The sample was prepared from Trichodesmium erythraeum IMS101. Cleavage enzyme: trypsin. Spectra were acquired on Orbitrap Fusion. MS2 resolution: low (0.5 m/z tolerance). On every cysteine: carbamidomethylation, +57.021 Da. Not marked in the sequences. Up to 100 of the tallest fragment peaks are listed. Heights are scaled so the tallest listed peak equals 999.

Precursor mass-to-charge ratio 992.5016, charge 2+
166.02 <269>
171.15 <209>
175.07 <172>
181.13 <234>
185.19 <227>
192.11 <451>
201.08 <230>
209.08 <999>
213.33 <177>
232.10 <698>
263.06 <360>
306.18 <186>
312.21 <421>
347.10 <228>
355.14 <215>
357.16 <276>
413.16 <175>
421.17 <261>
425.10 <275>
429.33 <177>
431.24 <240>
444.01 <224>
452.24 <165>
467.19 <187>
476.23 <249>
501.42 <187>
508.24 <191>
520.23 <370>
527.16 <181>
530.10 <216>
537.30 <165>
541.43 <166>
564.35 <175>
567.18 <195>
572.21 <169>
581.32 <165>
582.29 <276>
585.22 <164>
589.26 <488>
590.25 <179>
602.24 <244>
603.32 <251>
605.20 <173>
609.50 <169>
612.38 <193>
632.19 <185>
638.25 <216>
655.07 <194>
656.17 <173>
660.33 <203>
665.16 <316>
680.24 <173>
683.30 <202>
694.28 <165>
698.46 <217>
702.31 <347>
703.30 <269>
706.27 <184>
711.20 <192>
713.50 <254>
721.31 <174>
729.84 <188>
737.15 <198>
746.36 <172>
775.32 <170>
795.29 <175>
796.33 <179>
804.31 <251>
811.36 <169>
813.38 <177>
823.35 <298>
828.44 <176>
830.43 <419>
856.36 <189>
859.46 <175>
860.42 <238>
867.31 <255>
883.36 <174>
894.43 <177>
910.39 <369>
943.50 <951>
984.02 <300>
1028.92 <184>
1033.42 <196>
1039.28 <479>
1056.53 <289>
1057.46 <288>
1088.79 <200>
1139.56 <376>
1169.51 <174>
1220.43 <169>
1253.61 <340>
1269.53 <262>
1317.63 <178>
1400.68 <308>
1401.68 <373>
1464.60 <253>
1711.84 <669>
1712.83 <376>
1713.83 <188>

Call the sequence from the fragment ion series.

The precursor ion at m/z 992.5016 carries charge 2+, so its neutral mass is 1982.989 Da.

Starting from water plus a proton (19.018), the y series reads from the C-terminus:
y1 175.07: +156.05 = R
y2 232.10: +57.03 = G
y3 347.10: +115.00 = D
y4 476.23: +129.13 = E
y5 589.26: +113.03 = L/I
y6 702.31: +113.05 = L/I
y7 830.43: +128.12 = K/Q
y8 943.50: +113.07 = L/I
y9 1056.53: +113.03 = L/I
y11 1317.63: +261.10 = a gap that may be C(+57.02) + T, or F + N, or M(+15.99) + N (this step gives no order)
y12 1464.60: +146.97 = F
Beyond the last y ion, up to the whole peptide (MH+): 519.40 = a stretch of undetermined residues

Start at 1.007 (a proton) and follow the b series from the N-terminus:
b2 209.08: +208.07 = a gap that may be A + H (this step gives no order)
b3 306.18: +97.10 = P
b4 421.17: +114.99 = D
b5 520.23: +99.06 = V

That gives [208.07]PDVF[261.10]LL(K/Q)LLEDGR; these steps do not settle the rest. L stands for leucine or isoleucine, which have the same mass.

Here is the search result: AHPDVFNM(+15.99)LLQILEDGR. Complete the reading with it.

- AH: calculated 208.096, observed 208.07
- NM(+15.99): calculated 261.078, observed 261.10
Total: 1982.988 Da calculated, 1982.989 Da from the precursor.

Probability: 0.99
Ions assigned: b2 at 209.08, y8 at 943.50, y2 at 232.10, y5 at 589.26, y7 at 830.43, b5 at 520.23, b8-18 at 910.39, y6 at 702.31, y9 at 1056.53, b4 at 421.17, y12 at 1464.60, y4 at 476.23, a2 at 181.13, y3 at 347.10, b3 at 306.18, y5 isotope at 590.25, y11 at 1317.63, y7-17 at 813.38, y1 at 175.07, y5-17 at 572.21